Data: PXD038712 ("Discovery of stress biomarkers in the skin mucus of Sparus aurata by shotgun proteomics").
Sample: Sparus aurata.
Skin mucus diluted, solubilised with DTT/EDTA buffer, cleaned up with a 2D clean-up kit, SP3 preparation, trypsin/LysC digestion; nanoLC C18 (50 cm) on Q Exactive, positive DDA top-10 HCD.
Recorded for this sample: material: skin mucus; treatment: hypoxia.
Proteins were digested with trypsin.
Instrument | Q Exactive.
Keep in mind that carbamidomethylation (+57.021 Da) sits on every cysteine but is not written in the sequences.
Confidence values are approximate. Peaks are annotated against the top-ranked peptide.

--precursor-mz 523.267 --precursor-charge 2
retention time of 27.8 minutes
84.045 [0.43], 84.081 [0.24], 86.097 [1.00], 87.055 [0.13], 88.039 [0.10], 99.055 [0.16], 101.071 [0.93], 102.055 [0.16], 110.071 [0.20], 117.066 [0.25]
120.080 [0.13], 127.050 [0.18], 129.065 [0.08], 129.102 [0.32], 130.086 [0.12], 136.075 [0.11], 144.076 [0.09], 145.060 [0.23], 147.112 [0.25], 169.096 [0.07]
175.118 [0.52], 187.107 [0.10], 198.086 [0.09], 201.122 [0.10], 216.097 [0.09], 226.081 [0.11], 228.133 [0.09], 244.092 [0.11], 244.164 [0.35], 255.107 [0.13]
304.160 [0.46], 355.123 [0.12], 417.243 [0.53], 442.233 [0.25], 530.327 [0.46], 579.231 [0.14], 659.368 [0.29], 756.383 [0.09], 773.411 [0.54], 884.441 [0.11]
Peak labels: 175.118 y1, 304.160 y2, 417.243 y3, 530.327 y4, 659.368 y5, 773.411 y6, 145.060 b2, 756.383 y6-NH3, 884.441 y7-NH3, 442.233 y7-H2O++, 127.050 b2-H2O, 255.107 b3-H2O, 117.066 a2, 198.086 int(SQ-H2O), 216.097 int(SQ), 226.081 int(NE-H2O), 244.092 int(NE), 84.045 imm. E-H2O, 86.097 imm. L/I, 87.055 imm. N, 101.071 imm. Q, 102.055 imm. E
Peptide: GSQNELIER
Confidence in the match: 99%
Mods: none
Elemental formula: C42H72N14O17
Monoisotopic mass: 1044.5200 Da
Share of listed intensity explained: 72%
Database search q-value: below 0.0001
Protein: Si:ch211-243g18.2 (si:ch211-243g18.2, A0A671XZM5)
Position in protein: 283-291
Species: Sparus aurata
Residues the ladder does not order: G1-S2